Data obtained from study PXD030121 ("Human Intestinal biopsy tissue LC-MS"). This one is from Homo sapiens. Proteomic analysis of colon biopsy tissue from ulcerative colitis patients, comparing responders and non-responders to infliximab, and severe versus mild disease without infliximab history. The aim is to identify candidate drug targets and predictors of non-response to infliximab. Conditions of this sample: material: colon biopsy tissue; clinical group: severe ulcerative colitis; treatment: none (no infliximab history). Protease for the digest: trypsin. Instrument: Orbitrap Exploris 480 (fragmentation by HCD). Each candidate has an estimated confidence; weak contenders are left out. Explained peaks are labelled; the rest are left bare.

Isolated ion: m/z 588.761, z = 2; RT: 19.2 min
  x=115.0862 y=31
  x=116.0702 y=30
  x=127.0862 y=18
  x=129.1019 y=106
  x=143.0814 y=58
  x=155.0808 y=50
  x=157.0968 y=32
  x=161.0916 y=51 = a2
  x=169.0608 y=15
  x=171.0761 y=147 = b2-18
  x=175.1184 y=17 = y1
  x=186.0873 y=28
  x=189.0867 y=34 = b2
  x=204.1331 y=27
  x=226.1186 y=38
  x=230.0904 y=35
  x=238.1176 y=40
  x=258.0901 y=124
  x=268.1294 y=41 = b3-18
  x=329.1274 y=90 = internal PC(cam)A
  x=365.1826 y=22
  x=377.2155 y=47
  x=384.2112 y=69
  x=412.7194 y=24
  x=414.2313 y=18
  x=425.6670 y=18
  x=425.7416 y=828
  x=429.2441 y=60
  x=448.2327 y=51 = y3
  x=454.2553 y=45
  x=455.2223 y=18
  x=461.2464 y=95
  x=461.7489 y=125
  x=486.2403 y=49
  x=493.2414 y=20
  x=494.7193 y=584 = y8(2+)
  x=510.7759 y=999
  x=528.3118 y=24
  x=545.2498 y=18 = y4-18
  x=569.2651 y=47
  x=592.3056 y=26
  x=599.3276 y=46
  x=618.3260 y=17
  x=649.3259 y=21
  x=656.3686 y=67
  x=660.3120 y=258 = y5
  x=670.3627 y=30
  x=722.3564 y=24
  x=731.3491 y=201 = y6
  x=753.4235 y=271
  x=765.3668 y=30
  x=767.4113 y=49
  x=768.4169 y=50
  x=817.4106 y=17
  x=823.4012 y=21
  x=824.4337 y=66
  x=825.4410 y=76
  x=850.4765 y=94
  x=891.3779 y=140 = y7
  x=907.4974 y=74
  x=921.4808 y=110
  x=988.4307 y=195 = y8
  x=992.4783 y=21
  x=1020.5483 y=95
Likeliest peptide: STPC(cam)APDLC(cam)R
Reliability: 99%
Mods: carbamidomethylation on C4 and carbamidomethylation on C9
Calculated monoisotopic mass: 1175.5063 Da
Explained intensity: 30%
Backbone bonds with an ion: 6 of 9
From protein: Docking protein 3 (DOK3, Q7L591)
Residues: 292-301
Organism: Homo sapiens
Observed mass: 1175.507 Da